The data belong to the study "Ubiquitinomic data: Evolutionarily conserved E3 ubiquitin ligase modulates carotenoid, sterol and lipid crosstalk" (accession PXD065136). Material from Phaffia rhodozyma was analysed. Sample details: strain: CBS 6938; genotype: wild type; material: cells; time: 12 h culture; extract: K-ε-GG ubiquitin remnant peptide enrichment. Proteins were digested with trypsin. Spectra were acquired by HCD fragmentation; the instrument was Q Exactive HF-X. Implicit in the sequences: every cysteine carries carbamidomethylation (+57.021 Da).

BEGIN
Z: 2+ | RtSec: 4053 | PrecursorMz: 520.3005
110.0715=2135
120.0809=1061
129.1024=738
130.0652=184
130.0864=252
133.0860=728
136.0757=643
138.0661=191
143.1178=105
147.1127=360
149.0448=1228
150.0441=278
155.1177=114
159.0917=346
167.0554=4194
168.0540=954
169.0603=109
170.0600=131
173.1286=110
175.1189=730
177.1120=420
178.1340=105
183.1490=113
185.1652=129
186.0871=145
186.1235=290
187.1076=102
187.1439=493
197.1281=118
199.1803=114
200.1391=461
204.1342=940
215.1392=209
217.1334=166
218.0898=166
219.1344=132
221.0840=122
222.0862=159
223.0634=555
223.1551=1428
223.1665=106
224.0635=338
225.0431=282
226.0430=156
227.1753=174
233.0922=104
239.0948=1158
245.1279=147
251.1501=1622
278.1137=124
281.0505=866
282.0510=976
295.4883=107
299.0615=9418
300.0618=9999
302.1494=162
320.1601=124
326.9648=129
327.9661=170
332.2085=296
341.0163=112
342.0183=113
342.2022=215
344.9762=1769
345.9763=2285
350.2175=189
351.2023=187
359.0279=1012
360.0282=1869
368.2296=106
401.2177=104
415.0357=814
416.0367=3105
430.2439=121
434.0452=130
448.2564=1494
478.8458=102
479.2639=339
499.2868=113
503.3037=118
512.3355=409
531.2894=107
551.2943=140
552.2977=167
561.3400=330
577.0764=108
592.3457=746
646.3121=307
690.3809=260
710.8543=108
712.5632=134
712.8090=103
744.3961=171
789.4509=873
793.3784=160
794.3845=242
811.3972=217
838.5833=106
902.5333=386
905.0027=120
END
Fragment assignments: 147.11 [y(1) +K], 204.13 [y(2) +G], 351.20 [y(3) +F], 448.26 [y(4) +P], 561.34 [y(5) +L], 690.38 [y(6) +E], 789.45 [y(7) +V], 902.53 [y(8) +L], 251.15 [b(2) +HL], 350.22 [b(3) +V], 479.26 [b(4) +E], 592.35 [b(5) +L], 129.10 [y(1)-H2O], 130.09 [y(1)-NH3], 186.12 [y(2)-H2O], 187.11 [y(2)-NH3], 430.24 [y(4)-H2O], 332.21 [b(3)-H2O], 223.16 [a(2)], 110.07 [immonium H], 120.08 [immonium F]
Suggested sequence: HLVELPFGK
Conf.: firm, 99%
Mods: none; Molecular formula: C50H78N12O12; Monoisotopic mass: 1038.5862 Da; Error: +0.2 ppm; Share of listed intensity explained: 21%; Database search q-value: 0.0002; Source protein: Nuclear transport factor 2 (A0A0F7SQ96); Residues: 52-60; Organism: Phaffia rhodozyma